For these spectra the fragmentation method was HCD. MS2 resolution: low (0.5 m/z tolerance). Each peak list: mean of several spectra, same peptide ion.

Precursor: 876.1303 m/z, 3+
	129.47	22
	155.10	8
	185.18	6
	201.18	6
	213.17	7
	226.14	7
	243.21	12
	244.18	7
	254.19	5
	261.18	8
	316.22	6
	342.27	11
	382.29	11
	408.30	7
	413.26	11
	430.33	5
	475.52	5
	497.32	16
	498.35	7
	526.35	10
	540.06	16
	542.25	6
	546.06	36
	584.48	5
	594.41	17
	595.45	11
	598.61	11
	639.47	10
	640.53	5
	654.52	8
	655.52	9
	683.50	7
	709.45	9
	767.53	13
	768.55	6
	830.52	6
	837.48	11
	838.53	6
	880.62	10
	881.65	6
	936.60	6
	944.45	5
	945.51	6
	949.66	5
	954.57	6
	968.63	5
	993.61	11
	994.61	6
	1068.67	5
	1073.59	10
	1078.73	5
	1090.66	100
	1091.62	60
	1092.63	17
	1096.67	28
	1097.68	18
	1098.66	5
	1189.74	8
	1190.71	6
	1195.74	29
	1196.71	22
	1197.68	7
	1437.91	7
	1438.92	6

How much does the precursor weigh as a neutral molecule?
Multiplying (m/z − 1.00728) by 3 gives a neutral mass of 2625.369 Da.

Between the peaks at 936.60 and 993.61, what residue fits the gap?
That is a gap of 57.01, so it matches glycine (G) (residue mass 57.02).

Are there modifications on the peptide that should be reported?
No modification to report.

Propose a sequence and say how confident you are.
KLPDEAILSEVLEVPGVQDWFNK, 99%

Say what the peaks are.
261.18 [y2]; 408.30 [y3]; 594.41 [y4]; 709.45 [y5]; 837.48 [y6]; 936.60 [y7]; 993.61 [y8]; 497.32 [y8^2+]; 1090.66 [y9]; 546.06 [y9^2+]; 1189.74 [y10]; 830.52 [y14^2+]; 654.52 [b6]; 767.53 [b7]; 880.62 [b8]; 1096.67 [b10]; 1195.74 [b11]; 598.61 [b11^2+]; 1437.91 [b13]; 243.21 [y2-H2O]; 1073.59 [y9-NH3]; 949.66 [b9-H2O]; 1068.67 [a10]; 768.55 [b7 iso1]; 838.53 [y6 iso1]; 881.65 [b8 iso1]; 994.61 [y8 iso1]; 1091.62 [y9 iso1]; 1097.68 [b10 iso1]; 1190.71 [y10 iso1]; 1196.71 [b11 iso1]; 1438.92 [b13 iso1]

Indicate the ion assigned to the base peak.
m/z 1090.66 is assigned as y9, that is, the last 9 residues (PGVQDWFNK), charge 1+.

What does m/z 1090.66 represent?
m/z: 1090.66 | Ion: y9 | Description: the last 9 residues (PGVQDWFNK), charge 1+

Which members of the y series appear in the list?
y2, y3, y4, y5, y6, y7, y8, y9, y10 and y14.

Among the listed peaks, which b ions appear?
b6, b7, b8, b10, b11 and b13.